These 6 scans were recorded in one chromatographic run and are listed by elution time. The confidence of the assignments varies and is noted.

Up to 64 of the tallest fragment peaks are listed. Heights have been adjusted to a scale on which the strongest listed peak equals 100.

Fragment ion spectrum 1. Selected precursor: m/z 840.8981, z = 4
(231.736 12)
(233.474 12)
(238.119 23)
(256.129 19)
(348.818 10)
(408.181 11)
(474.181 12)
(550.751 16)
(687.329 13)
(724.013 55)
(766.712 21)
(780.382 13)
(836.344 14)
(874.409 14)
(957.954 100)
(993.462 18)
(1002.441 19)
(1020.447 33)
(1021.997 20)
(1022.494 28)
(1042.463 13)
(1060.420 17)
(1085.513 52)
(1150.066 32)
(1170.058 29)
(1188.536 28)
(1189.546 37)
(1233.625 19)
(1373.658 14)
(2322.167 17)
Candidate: KSSETSPDSTPAPSAPASTNAPTNNKETSPEEK as its M+3 isotope
How sure: possible, 60%
Lower-ranked matches: nothing close
Peak labels:
(231.736 12) (unknown)
(233.474 12) (unknown)
(238.119 23) (int(APS-H2O))
(256.129 19) (int(APS))
(348.818 10) (unknown)
(408.181 11) (unknown)
(474.181 12) (unknown)
(550.751 16) (unknown)
(687.329 13) (y(12)^2+)
(724.013 55) (y(21)^3+)
(766.712 21) (unknown)
(780.382 13) (unknown)
(836.344 14) (unknown)
(874.409 14) (unknown)
(957.954 100) (y(18)^2+)
(993.462 18) (unknown)
(1002.441 19) (b(10)-H2O)
(1020.447 33) (b(10))
(1021.997 20) (unknown)
(1022.494 28) (unknown)
(1042.463 13) (unknown)
(1060.420 17) (unknown)
(1085.513 52) (y(21)^2+)
(1150.066 32) (unknown)
(1170.058 29) (unknown)
(1188.536 28) (b(12))
(1189.546 37) (b(12) M+1)
(1233.625 19) (unknown)
(1373.658 14) (y(12))
(2322.167 17) (unknown)

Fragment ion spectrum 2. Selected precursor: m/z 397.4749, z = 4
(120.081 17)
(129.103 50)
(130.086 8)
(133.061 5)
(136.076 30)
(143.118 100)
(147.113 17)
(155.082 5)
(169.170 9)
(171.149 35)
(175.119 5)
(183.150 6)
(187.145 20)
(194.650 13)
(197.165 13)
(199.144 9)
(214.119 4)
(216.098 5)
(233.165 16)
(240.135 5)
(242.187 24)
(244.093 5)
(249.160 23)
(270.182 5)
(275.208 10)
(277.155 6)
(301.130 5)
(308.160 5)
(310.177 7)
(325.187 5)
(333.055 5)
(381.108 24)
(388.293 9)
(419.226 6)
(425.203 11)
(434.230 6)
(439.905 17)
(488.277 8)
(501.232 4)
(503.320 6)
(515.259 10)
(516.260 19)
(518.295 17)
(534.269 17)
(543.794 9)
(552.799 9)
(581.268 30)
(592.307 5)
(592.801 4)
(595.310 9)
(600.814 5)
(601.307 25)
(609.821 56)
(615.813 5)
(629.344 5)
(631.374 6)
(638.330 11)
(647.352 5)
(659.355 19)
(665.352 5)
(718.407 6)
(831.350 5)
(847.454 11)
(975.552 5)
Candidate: [Carbamidomethyl]-IVVNEKESQDLKK
How sure: possible, 60%
Lower-ranked matches: nothing close
Peak labels:
(120.081 17) (unknown)
(129.103 50) (y(1)-H2O)
(130.086 8) (y(1)-NH3)
(133.061 5) (unknown)
(136.076 30) (unknown)
(143.118 100) (a(1))
(147.113 17) (y(1))
(155.082 5) (unknown)
(169.170 9) (unknown)
(171.149 35) (int(VV-CO))
(175.119 5) (unknown)
(183.150 6) (unknown)
(187.145 20) (unknown)
(194.650 13) (y(3)^2+)
(197.165 13) (unknown)
(199.144 9) (int(VV))
(214.119 4) (int(VN))
(216.098 5) (int(SQ))
(233.165 16) (unknown)
(240.135 5) (unknown)
(242.187 24) (a(2))
(244.093 5) (int(NE))
(249.160 23) (unknown)
(270.182 5) (b(2))
(275.208 10) (y(2))
(277.155 6) (unknown)
(301.130 5) (unknown)
(308.160 5) (unknown)
(310.177 7) (unknown)
(325.187 5) (unknown)
(333.055 5) (unknown)
(381.108 24) (unknown)
(388.293 9) (y(3))
(419.226 6) (unknown)
(425.203 11) (unknown)
(434.230 6) (unknown)
(439.905 17) (y(11)^3+)
(488.277 8) (y(8)^2+)
(501.232 4) (int(NEKE))
(503.320 6) (y(4))
(515.259 10) (unknown)
(516.260 19) (unknown)
(518.295 17) (unknown)
(534.269 17) (b(9)-NH3^2+)
(543.794 9) (y(9)-H2O^2+)
(552.799 9) (y(9)^2+)
(581.268 30) (unknown)
(592.307 5) (unknown)
(592.801 4) (unknown)
(595.310 9) (b(5)-NH3)
(600.814 5) (y(10)-H2O^2+)
(601.307 25) (y(10)-NH3^2+)
(609.821 56) (y(10)^2+)
(615.813 5) (unknown)
(629.344 5) (unknown)
(631.374 6) (y(5))
(638.330 11) (unknown)
(647.352 5) (unknown)
(659.355 19) (y(11)^2+)
(665.352 5) (unknown)
(718.407 6) (y(6))
(831.350 5) (unknown)
(847.454 11) (y(7))
(975.552 5) (y(8))

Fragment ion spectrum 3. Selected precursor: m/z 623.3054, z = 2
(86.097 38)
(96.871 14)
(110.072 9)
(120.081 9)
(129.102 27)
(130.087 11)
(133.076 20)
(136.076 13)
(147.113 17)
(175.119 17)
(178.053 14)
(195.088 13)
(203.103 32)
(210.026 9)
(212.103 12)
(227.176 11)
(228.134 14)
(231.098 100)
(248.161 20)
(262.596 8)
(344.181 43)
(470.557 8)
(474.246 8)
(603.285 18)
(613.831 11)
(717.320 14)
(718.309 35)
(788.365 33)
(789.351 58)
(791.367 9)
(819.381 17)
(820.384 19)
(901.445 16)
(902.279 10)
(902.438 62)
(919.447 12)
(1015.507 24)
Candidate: TEILAN[Deamidated]EQGNR
How sure: confident, 98%
Lower-ranked matches: nothing close
Modifications: deamidation on N6
Peak labels:
(86.097 38) (immonium L/I)
(96.871 14) (unknown)
(110.072 9) (unknown)
(120.081 9) (unknown)
(129.102 27) (unknown)
(130.087 11) (unknown)
(133.076 20) (unknown)
(136.076 13) (unknown)
(147.113 17) (unknown)
(175.119 17) (y(1))
(178.053 14) (unknown)
(195.088 13) (unknown)
(203.103 32) (a(2))
(210.026 9) (unknown)
(212.103 12) (unknown)
(227.176 11) (int(IL))
(228.134 14) (unknown)
(231.098 100) (b(2))
(248.161 20) (unknown)
(262.596 8) (unknown)
(344.181 43) (b(3))
(470.557 8) (unknown)
(474.246 8) (y(4))
(603.285 18) (y(5))
(613.831 11) (unknown)
(717.320 14) (unknown)
(718.309 35) (y(6))
(788.365 33) (unknown)
(789.351 58) (y(7))
(791.367 9) (unknown)
(819.381 17) (unknown)
(820.384 19) (unknown)
(901.445 16) (unknown)
(902.279 10) (unknown)
(902.438 62) (y(8))
(919.447 12) (unknown)
(1015.507 24) (y(9))

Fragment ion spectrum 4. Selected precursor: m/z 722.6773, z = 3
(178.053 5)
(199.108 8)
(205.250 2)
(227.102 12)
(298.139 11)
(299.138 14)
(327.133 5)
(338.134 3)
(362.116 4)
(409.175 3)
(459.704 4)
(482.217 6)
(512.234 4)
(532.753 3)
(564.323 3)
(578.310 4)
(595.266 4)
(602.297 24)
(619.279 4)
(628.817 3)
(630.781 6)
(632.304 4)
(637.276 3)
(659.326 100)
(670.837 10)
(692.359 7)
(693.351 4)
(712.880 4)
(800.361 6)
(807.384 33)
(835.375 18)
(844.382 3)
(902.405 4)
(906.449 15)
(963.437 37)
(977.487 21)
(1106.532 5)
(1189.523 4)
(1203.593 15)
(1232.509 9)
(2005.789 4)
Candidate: YYNSHGIQPEAVDNSTTAAK
How sure: probable, 90%
Lower-ranked matches: nothing close
Modifications: none
Peak labels:
(178.053 5) (unknown)
(199.108 8) (int(PE-CO))
(205.250 2) (unknown)
(227.102 12) (int(PE))
(298.139 11) (int(PEA))
(299.138 14) (a(2))
(327.133 5) (b(2))
(338.134 3) (unknown)
(362.116 4) (unknown)
(409.175 3) (unknown)
(459.704 4) (unknown)
(482.217 6) (b(8)^2+)
(512.234 4) (int(PEAVD))
(532.753 3) (unknown)
(564.323 3) (unknown)
(578.310 4) (y(6))
(595.266 4) (b(10)^2+)
(602.297 24) (y(12)^2+)
(619.279 4) (unknown)
(628.817 3) (unknown)
(630.781 6) (b(11)^2+)
(632.304 4) (unknown)
(637.276 3) (unknown)
(659.326 100) (unknown)
(670.837 10) (unknown)
(692.359 7) (y(7))
(693.351 4) (unknown)
(712.880 4) (unknown)
(800.361 6) (unknown)
(807.384 33) (y(8))
(835.375 18) (b(7))
(844.382 3) (unknown)
(902.405 4) (unknown)
(906.449 15) (y(9))
(963.437 37) (b(8))
(977.487 21) (y(10))
(1106.532 5) (y(11))
(1189.523 4) (b(10))
(1203.593 15) (y(12))
(1232.509 9) (unknown)
(2005.789 4) (unknown)

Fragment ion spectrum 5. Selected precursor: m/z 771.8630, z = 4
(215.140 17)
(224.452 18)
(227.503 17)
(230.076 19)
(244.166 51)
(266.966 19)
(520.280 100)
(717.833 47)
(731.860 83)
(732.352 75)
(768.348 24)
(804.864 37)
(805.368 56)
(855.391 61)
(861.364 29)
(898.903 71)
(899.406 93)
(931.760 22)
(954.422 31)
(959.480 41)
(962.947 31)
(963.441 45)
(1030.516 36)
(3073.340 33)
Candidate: KEYVPLDNAEQSTSSSQETKETEEEPK as its M+1 isotope
How sure: probable, 90%
Lower-ranked matches: nothing close
Modifications: none
Peak labels:
(215.140 17) (unknown)
(224.452 18) (unknown)
(227.503 17) (unknown)
(230.076 19) (int(DN))
(244.166 51) (y(2))
(266.966 19) (unknown)
(520.280 100) (b(4))
(717.833 47) (y(12)^2+)
(731.860 83) (unknown)
(732.352 75) (y(6))
(768.348 24) (unknown)
(804.864 37) (y(14)^2+)
(805.368 56) (y(14)^2+ M+1)
(855.391 61) (y(15)^2+)
(861.364 29) (unknown)
(898.903 71) (y(16)^2+)
(899.406 93) (y(16)^2+ M+1)
(931.760 22) (unknown)
(954.422 31) (y(17)-NH3^2+)
(959.480 41) (b(8))
(962.947 31) (y(17)^2+)
(963.441 45) (y(17)^2+ M+1)
(1030.516 36) (b(9))
(3073.340 33) (unknown)

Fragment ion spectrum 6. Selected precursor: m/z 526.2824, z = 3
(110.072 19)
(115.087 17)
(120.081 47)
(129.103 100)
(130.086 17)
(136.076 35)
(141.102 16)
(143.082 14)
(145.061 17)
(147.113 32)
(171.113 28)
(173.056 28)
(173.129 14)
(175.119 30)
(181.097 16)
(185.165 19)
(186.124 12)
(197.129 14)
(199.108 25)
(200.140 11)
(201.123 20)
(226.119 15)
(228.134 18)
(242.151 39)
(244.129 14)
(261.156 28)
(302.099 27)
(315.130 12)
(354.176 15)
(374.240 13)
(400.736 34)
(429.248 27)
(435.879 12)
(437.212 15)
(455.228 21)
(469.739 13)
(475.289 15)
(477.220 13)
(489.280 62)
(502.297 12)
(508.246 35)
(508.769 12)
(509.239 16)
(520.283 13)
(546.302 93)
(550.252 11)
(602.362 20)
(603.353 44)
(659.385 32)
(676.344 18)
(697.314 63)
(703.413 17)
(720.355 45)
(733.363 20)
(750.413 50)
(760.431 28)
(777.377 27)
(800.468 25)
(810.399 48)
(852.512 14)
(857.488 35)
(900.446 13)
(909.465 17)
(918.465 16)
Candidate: KFLDSEPTIGK[Carbamidomethyl]ER
How sure: possible, 55%
Lower-ranked matches: KFLDSEPTIGKE[Carbamidomethyl]R (unlikely, 20%)
The site of the modification is ambiguous.
Peak labels for the first candidate:
(110.072 19) (unknown)
(115.087 17) (unknown)
(120.081 47) (immonium F)
(129.103 100) (unknown)
(130.086 17) (unknown)
(136.076 35) (unknown)
(141.102 16) (unknown)
(143.082 14) (unknown)
(145.061 17) (unknown)
(147.113 32) (unknown)
(171.113 28) (unknown)
(173.056 28) (unknown)
(173.129 14) (unknown)
(175.119 30) (y(1))
(181.097 16) (unknown)
(185.165 19) (unknown)
(186.124 12) (b(3)-H2O^2+)
(197.129 14) (unknown)
(199.108 25) (unknown)
(200.140 11) (unknown)
(201.123 20) (unknown)
(226.119 15) (unknown)
(228.134 18) (unknown)
(242.151 39) (unknown)
(244.129 14) (b(4)-NH3^2+)
(261.156 28) (unknown)
(302.099 27) (unknown)
(315.130 12) (unknown)
(354.176 15) (unknown)
(374.240 13) (unknown)
(400.736 34) (unknown)
(429.248 27) (y(7)^2+)
(435.879 12) (unknown)
(437.212 15) (unknown)
(455.228 21) (unknown)
(469.739 13) (unknown)
(475.289 15) (unknown)
(477.220 13) (unknown)
(489.280 62) (y(3))
(502.297 12) (unknown)
(508.246 35) (unknown)
(508.769 12) (unknown)
(509.239 16) (unknown)
(520.283 13) (prec-H2O^3+)
(546.302 93) (y(4))
(550.252 11) (unknown)
(602.362 20) (unknown)
(603.353 44) (unknown)
(659.385 32) (y(5))
(676.344 18) (unknown)
(697.314 63) (unknown)
(703.413 17) (unknown)
(720.355 45) (b(6))
(733.363 20) (unknown)
(750.413 50) (unknown)
(760.431 28) (y(6))
(777.377 27) (unknown)
(800.468 25) (unknown)
(810.399 48) (unknown)
(852.512 14) (unknown)
(857.488 35) (y(7))
(900.446 13) (b(8)-H2O)
(909.465 17) (unknown)
(918.465 16) (b(8))

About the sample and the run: The sample was obtained from Saccharomyces cerevisiae. The study asks how nucleocytoplasmic shuttling of the yeast mRNA decay factor Xrn1, imported by the karyopherin Kap120 through two nuclear localization sequences, controls mRNA synthesis and decay. Proteomics runs profile the interactome of FLAG-tagged Xrn1 purified from yeast. FLAG-tagged Xrn1 interactome affinity purified from yeast, separated by SDS-PAGE, in-gel trypsin digestion, LC-MS/MS on Q Exactive. Conditions of this sample: treatment: anti-FLAG pull-down (bait Xrn1-FLAG); extract: SDS-PAGE in-gel tryptic digest. Digestion: trypsin. Fragmentation was carried out by HCD, with Q Exactive as the instrument.